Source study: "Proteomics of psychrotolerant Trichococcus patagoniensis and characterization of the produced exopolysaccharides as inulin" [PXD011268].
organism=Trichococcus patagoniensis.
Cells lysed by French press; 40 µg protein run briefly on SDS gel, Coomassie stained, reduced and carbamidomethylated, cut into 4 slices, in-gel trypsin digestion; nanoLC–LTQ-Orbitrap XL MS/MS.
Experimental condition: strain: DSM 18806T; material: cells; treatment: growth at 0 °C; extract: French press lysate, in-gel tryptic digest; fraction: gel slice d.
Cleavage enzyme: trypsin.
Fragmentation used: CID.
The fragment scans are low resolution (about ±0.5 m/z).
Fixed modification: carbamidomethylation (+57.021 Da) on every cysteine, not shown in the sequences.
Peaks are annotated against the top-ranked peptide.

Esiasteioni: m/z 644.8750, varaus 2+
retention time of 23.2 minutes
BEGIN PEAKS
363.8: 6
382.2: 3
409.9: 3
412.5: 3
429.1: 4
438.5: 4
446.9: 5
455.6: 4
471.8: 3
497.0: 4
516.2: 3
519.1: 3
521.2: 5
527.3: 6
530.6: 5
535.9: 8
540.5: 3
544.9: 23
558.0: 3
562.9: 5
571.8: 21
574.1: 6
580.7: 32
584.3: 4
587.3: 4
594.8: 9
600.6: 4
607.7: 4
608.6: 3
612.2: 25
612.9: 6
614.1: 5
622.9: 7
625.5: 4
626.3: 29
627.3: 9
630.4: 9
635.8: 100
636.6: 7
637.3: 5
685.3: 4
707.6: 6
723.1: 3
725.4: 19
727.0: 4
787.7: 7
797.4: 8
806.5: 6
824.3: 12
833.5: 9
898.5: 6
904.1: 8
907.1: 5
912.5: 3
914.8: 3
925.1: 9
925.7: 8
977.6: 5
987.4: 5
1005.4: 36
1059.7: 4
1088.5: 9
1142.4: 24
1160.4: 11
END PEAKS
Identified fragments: 635.8: precursor-H2O++, 1005.4: b9, 612.2: y5, 1142.4: b10, 544.9: y9++, 571.8: b10++, 725.4: y6, 824.3: y7, 1088.5: y9, 833.5: b7, 535.9: y9-H2O++, 925.7: y8, 987.4: b9-H2O
Peptide call: SLYTVIRATHK
Reliability: near certain, 99%
Other candidates: nothing close
Monoisotopic mass: 1287.7299 Da | Error: +4.3 ppm | Matched intensity: 49% | Bonds covered: 8 of 10 | Source protein: Small ribosomal subunit protein uS10 (rpsJ, A0A2T5IPA1) | Species: Trichococcus patagoniensis | Order not shown by the fragments: S1-L2, A8-T9